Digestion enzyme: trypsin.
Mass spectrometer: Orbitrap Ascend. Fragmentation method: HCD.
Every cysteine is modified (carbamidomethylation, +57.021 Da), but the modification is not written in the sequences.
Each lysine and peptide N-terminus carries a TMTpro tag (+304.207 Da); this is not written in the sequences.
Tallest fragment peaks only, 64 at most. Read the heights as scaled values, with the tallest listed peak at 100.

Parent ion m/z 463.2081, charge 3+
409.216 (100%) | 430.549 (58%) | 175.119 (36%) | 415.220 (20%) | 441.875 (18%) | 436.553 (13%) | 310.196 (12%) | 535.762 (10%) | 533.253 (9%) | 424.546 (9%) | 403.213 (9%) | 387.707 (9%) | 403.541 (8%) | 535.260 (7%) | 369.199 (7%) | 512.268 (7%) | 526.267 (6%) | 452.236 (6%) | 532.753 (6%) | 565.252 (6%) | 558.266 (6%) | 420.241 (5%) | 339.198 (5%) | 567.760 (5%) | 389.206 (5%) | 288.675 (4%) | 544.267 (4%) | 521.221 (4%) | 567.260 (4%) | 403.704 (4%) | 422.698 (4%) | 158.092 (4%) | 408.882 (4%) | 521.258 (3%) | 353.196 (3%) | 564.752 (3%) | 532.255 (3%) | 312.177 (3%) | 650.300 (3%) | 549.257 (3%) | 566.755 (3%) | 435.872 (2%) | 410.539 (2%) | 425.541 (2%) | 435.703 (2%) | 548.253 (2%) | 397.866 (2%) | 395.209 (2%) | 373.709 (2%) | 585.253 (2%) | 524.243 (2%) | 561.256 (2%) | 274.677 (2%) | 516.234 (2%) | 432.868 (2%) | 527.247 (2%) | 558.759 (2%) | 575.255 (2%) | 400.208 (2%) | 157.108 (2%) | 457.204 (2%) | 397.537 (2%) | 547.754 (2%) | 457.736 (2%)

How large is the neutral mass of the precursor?
In daltons, 1386.602, from (m/z − 1.00728) × 3.

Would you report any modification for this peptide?
Yes. Modification entry: phosphorylation on S4 and oxidation on M5.

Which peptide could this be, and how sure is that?
1. DRES[Phospho]M[Oxidation]GHR (confidence 99%)

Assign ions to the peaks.
175.119 → y1
312.177 → y2
369.199 → y3
516.234 → y4
420.241 → b1
288.675 → b2++
353.196 → b3++
157.108 → y1-H2O
158.092 → y1-NH3
452.236 → y4-CH4SO
585.253 → y5-H3PO4
435.703 → y7-H3PO4++
387.707 → b4-H3PO4++
558.266 → b7-H3PO4++
430.549 → precursor-H3PO4+++
441.875 → precursor-CH4SO+++
457.204 → precursor-H2O+++

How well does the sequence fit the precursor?
Since the calculated m/z is 463.2085, the error works out to -0.8 ppm.